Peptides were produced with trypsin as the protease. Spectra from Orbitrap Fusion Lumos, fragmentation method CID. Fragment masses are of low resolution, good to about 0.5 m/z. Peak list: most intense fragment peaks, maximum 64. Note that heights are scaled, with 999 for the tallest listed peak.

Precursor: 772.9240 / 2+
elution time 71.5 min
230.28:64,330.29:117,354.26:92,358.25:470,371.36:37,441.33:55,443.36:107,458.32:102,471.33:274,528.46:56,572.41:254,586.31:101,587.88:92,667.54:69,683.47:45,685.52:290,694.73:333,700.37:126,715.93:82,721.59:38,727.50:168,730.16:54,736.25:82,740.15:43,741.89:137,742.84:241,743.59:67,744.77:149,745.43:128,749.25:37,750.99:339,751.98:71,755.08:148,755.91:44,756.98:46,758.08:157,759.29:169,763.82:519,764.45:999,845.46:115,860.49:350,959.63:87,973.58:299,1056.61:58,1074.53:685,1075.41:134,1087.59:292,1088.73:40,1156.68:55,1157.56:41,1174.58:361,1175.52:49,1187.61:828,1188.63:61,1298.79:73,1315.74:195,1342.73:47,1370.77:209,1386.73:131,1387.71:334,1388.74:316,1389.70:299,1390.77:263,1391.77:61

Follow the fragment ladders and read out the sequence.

The neutral mass is 1543.833 Da for the 2+ precursor at m/z 772.9240.

Reading the y ions from the C-terminus, with water plus a proton (19.018) as the start:
y ion 371.36: +352.34 = an unassigned stretch
y ion 458.32: +86.96 = S
y ion 586.31: +127.99 = Q
y ion 700.37: +114.06 = N
y ion 860.49: +160.12 = C(+57.02)
y ion 973.58: +113.09 = L/I
y ion 1074.53: +100.95 = T
y ion 1187.61: +113.08 = L/I
Subtract the last y ion from the whole peptide (MH+): 357.23 = Q with the terminal +229.16

Here is the b series, read from the N-terminus and starting from a proton (1.007):
b1 358.25: +357.24 = Q with the terminal +229.16
b2 471.33: +113.08 = L/I
b3 572.41: +101.08 = T
b4 685.52: +113.11 = L/I
b5 845.46: +159.94 = C(+57.02)
b6 959.63: +114.17 = N
b7 1087.59: +127.96 = Q
b8 1174.58: +86.99 = S
b10 1370.77: +196.19 = possibly P + V
The gap from the last b ion to the whole peptide (MH+, less water) is 156.06, which corresponds to R

Combined: (tmt)-QLTLC(cam)NQS<196.19>R. These steps give only the mass of each gap. L is written for L/I.

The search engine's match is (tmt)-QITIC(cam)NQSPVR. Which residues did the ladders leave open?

196.19 = PV (calculated 196.121)
Calculated mass 1543.834 Da; observed 1543.833 Da.

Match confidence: 99%
Marked peaks: 330.29: a_1 | 354.26: y_3-NH3 | 358.25: b_1 | 371.36: y_3 | 441.33: y_4-NH3 | 443.36: a_2 | 458.32: y_4 | 471.33: b_2 | 572.41: b_3 | 586.31: y_5 | 667.54: b_4-H2O | 683.47: y_6-NH3 | 685.52: b_4 | 700.37: y_6 | 763.82: prec-H2O++ | 845.46: b_5 | 860.49: y_7 | 959.63: b_6 | 973.58: y_8 | 1056.61: y_9-H2O | 1074.53: y_9 | 1075.41: y_9 isotope | 1087.59: b_7 | 1088.73: b_7 isotope | 1156.68: b_8-H2O | 1174.58: b_8 | 1175.52: b_8 isotope | 1187.61: y_10 | 1188.63: y_10 isotope | 1342.73: a_10 | 1370.77: b_10